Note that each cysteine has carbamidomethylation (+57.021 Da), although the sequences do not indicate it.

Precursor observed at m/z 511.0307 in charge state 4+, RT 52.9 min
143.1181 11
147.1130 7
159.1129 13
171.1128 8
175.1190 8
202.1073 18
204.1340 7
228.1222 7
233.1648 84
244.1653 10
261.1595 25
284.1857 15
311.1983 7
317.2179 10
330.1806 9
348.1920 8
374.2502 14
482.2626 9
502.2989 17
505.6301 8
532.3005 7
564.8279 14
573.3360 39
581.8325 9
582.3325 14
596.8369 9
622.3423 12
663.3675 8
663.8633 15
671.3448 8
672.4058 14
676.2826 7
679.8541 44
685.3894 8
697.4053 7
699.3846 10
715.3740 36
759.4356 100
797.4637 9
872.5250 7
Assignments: 147.1130 is y1 +K, 244.1653 is y2 +P, 697.4053 is y12^2, 797.4637 is y14^2 +SL
First choice: NM(+15.99)SVSLVEHEVIKTTLPK
Assignment confidence: weak, 60%
Other possibilities: n/a
Likely co-fragmented peptide: FLSVAGQLGK (2+, m/z 510.30): 204.1340 is y2, 261.1595 is b2, 317.2179 is y3, 348.1920 is b3, 502.2989 is y5, 573.3360 is y6, 672.4058 is y7, 759.4356 is y8, 872.5250 is y9

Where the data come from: Proteins were proteolysed with trypsin. Spectra were acquired by HCD fragmentation; the instrument was Q Exactive HF-X.